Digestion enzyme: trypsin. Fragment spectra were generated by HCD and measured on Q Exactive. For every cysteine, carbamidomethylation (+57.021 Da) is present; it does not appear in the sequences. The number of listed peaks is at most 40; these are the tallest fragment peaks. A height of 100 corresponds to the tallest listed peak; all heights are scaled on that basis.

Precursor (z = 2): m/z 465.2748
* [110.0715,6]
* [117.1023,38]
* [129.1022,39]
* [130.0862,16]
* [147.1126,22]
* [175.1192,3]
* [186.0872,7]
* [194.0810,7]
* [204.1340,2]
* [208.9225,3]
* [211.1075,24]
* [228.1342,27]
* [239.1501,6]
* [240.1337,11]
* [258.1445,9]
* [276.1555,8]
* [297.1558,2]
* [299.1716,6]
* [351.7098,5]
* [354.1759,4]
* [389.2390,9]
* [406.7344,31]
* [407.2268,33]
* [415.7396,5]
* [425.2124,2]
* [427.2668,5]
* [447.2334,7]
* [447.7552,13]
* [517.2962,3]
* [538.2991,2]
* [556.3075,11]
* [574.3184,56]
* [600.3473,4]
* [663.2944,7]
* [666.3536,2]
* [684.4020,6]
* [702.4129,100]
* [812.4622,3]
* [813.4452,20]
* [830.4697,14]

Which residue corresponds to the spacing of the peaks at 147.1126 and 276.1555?
The spacing comes out at 129.0429. That corresponds to glutamate (E), residue mass 129.0426.

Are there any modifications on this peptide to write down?
None.

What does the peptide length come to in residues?
It has 8 residues.

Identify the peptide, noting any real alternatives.
VQKGQLEK
ID confidence: 99%
Runners-up: none found

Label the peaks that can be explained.
y1-H2O (129.1022); y1-NH3 (130.0862); y1 (147.1126); int. GQ (186.0872); b2-NH3 (211.1075); b2 (228.1342); y2-H2O (258.1445); y2 (276.1555); int. GQL (299.1716); y6++ (351.7098); y3 (389.2390); y7-H2O++ (406.7344); y7-NH3++ (407.2268); y7++ (415.7396); int. KGQL (427.2668); y4 (517.2962); y5-H2O (556.3075); y5 (574.3184); y6-H2O (684.4020); y6 (702.4129); y7-H2O (812.4622); y7-NH3 (813.4452); y7 (830.4697)

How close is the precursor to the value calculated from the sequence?
The error is +0.9 ppm relative to the theoretical m/z of 465.2744.